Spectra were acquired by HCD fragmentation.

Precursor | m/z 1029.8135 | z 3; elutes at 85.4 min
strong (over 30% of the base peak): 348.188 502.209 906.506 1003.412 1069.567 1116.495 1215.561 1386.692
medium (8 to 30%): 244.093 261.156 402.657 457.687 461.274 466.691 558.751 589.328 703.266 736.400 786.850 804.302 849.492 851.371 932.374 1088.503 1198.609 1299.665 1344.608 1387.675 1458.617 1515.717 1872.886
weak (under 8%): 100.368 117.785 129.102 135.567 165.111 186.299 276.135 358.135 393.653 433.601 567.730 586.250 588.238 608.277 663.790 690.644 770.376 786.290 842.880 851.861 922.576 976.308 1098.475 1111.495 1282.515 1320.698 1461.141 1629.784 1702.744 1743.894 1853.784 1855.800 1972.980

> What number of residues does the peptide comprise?
Length: 27 residues.

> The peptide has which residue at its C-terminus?
Residue: lysine (K).

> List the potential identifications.
#1 [Acetyl]-HTSGYDTQAIVENNESTEYGLFQISNK: high

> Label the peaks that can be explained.
129.102: y1-H2O | 244.093: int EN | 261.156: y2 | 276.135: int FQ | 348.188: y3 | 358.135: int ENN | 393.653: b7-H2O^2 | 402.657: b7^2 | 457.687: b8-H2O^2 | 461.274: y4 | 466.691: b8^2 | 502.209: b9^2 | 558.751: b10^2 | 588.238: b5 | 589.328: y5 | 608.277: b11^2 | 703.266: b6 | 736.400: y6 | 786.850: b14^2 | 849.492: y7 | 851.371: b15^2 | 906.506: y8 | 932.374: b8 | 1003.412: b9 | 1069.567: y9 | 1088.503: a10 | 1098.475: b10-H2O | 1116.495: b10 | 1198.609: y10 | 1215.561: b11 | 1299.665: y11 | 1344.608: b12 | 1386.692: y12 | 1515.717: y13 | 1629.784: y14

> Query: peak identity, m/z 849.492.
It is y7 at m/z 849.492: the last 7 residues (LFQISNK), charge 1+.

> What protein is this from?
Alpha-lactalbumin (LALBA, P00709), residues 51 to 77.